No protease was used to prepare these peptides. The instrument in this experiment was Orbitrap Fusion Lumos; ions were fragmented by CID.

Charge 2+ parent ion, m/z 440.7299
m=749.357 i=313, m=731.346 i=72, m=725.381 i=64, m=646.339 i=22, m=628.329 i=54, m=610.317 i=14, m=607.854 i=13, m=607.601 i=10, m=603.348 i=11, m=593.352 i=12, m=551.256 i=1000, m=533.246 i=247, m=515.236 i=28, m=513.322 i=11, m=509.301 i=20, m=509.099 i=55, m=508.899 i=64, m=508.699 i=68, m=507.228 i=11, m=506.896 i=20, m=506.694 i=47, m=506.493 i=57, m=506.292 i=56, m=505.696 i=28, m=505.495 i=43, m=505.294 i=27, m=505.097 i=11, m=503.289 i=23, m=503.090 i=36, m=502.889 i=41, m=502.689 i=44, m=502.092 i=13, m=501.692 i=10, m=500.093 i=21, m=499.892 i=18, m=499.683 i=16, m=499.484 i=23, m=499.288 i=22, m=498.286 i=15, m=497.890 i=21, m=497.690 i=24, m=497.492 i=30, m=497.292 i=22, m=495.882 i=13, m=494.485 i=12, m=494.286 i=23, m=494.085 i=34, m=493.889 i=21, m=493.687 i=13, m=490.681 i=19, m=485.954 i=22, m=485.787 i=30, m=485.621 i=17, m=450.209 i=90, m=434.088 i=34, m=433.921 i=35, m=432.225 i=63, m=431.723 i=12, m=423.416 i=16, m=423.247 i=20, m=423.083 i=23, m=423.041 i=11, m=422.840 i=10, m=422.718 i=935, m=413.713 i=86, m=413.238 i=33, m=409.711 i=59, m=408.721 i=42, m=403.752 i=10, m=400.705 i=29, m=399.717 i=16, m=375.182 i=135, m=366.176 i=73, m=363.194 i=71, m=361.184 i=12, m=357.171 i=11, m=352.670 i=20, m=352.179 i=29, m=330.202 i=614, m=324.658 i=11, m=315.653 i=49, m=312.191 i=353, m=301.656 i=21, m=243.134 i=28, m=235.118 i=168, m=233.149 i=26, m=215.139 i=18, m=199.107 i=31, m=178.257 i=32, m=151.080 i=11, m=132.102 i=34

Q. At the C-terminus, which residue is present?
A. L/I, that is, leucine or isoleucine.

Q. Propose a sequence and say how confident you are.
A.
- HPSGATPTL (prob. 0.99)

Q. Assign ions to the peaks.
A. 132.102 -> y1 | 199.107 -> TP internal | 215.139 -> y2-H2O | 233.149 -> y2 | 235.118 -> b2 | 312.191 -> y3-H2O | 315.653 -> b7-H2O++ | 324.658 -> b7++ | 330.202 -> y3 | 366.176 -> b8-H2O++ | 375.182 -> b8++ | 413.238 -> y4-H2O | 431.723 -> precursor-H2O++ | 450.209 -> b5 | 533.246 -> b6-H2O | 551.256 -> b6 | 628.329 -> y7-H2O | 646.339 -> y7 | 725.381 -> y8-H2O | 731.346 -> b8-H2O | 749.357 -> b8

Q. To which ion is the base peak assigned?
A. The signal at m/z 551.256 is annotated b6: the first 6 residues (HPSGAT), charge 1+.

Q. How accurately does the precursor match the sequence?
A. By calculation the m/z is 440.7298, which means an error of +0.2 ppm.

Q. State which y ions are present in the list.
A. y1, y2, y3 and y7.

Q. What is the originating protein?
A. AT-rich interactive domain-containing protein 1B (ARID1B, Q8NFD5), residues 494 to 502.